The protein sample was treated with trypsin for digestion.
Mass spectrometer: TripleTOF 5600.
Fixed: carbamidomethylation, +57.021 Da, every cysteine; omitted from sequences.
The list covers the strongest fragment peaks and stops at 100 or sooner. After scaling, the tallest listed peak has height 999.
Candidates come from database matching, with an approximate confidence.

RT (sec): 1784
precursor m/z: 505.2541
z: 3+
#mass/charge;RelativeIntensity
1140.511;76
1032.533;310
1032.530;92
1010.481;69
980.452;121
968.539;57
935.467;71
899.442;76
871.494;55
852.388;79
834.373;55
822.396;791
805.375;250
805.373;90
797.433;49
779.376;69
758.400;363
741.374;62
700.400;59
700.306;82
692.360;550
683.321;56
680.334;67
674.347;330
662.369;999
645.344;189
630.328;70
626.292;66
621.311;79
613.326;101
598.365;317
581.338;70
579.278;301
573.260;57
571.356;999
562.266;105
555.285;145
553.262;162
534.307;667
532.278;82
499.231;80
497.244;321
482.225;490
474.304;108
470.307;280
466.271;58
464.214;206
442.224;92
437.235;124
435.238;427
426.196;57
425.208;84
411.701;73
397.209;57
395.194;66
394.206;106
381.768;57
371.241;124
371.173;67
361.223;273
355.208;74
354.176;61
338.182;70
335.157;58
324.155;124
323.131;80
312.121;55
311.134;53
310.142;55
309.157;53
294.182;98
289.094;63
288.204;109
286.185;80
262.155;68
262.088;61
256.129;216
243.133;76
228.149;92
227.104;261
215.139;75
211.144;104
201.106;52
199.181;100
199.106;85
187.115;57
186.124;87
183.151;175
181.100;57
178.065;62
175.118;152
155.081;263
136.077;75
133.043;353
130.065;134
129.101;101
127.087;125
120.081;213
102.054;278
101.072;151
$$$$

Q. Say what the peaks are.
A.
imm Q: 101.072
imm E: 102.054
a2: 127.087
imm C(cam): 133.043
b2: 155.081
y1: 175.118
int. PL-CO: 183.151
int. PT: 199.106
int. PL: 211.144
int. PE: 227.104
b3: 256.129
y2: 288.204
int. CQ: 289.094
int. PEP: 324.155
int. PLC: 371.173
y3-CH4SO: 371.241
y6++: 411.701
y3: 435.238
b5-H2O: 464.214
y4-CH4SO: 470.307
b5: 482.225
int. PLCQ: 499.231
y4: 534.307
b6: 579.278
y5-CH4SO: 598.365
y10-NH3++: 621.311
y5-NH3: 645.344
y5: 662.369
b7-H2O: 674.347
y11++: 680.334
b7: 692.360
y6-CH4SO: 758.400
y6-NH3: 805.373
y6: 822.396
b8-H2O: 834.373
b8: 852.388
y8-CH4SO: 968.539
b9: 980.452
y8: 1032.533

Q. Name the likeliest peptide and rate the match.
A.
#1 GPTPEPLCQVM[+15.9949]LR 98%

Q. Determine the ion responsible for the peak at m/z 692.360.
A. m/z 692.360 is b7: the first 7 residues (GPTPEPL), charge 1+.

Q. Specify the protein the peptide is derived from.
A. lactoylglutathione lyase (E5676_scaffold332G00420, A0A5D3CHI0), residues 225 to 237 (shared; other genes: 3).